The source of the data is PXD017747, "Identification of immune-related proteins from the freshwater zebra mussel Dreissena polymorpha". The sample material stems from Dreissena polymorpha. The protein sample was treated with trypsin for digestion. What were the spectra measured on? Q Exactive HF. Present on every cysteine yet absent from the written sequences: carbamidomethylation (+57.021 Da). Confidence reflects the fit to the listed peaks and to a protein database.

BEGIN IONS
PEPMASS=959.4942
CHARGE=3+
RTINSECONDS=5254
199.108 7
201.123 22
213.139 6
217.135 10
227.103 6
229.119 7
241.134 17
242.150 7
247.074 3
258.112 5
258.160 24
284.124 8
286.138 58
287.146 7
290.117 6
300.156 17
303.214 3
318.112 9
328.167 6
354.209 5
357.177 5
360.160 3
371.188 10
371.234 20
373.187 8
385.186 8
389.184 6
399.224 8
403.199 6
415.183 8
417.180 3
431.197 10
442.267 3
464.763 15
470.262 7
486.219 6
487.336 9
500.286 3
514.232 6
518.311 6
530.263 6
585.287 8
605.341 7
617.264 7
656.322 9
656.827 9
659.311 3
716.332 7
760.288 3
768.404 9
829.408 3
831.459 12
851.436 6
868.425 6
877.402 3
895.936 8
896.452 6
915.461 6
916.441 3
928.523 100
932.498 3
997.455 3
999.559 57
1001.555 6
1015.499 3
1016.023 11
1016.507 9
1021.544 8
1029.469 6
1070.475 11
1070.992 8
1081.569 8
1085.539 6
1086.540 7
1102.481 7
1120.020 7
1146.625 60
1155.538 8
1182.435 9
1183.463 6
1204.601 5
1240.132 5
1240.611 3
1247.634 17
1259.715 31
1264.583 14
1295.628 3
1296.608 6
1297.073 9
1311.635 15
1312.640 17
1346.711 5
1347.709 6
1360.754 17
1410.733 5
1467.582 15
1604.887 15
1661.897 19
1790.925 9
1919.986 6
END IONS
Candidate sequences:
1. VADIADMLQEEGPFTLFAPTNEALKR, probability 0.90
PTMs: none
Calculated monoisotopic mass: 2875.4426 Da
Share of listed intensity explained: 53%
Backbone bonds with an ion: 18 of 25
Source protein: FAS1 domain-containing protein (DPMN_084567, A0A9D3YET0)
Species: Dreissena polymorpha
Measured neutral mass: 2875.461 Da
Ions assigned: [(928.523, "y(8)"), (1146.625, "y(10)"), (286.138, "b(3)"), (999.559, "y(9)"), (1259.715, "y(11)"), (201.123, "internal DI-CO"), (1661.897, "y(15)"), (1360.754, "y(12)"), (300.156, "internal ADI"), (1604.887, "y(14)"), (464.763, "y(8)^2+"), (831.459, "y(7)"), (1016.023, "y(18)-NH3^2+"), (431.197, "internal IADM"), (318.112, "internal ADM"), (487.336, "y(4)"), (1790.925, "y(16)"), (399.224, "b(4)"), (585.287, "b(6)"), (415.183, "internal DIAD"), (284.124, "internal EGP"), (199.108, "internal PT"), (229.119, "internal DI"), (716.332, "b(7)"), (242.150, "internal LQ"), (470.262, "b(5)"), (403.199, "internal GPFT"), (1919.986, "y(17)"), (303.214, "y(2)"), (360.160, "internal DML"), (442.267, "a(5)"), (829.408, "b(8)"), (247.074, "internal DM"), (500.286, "y(9)^2+")]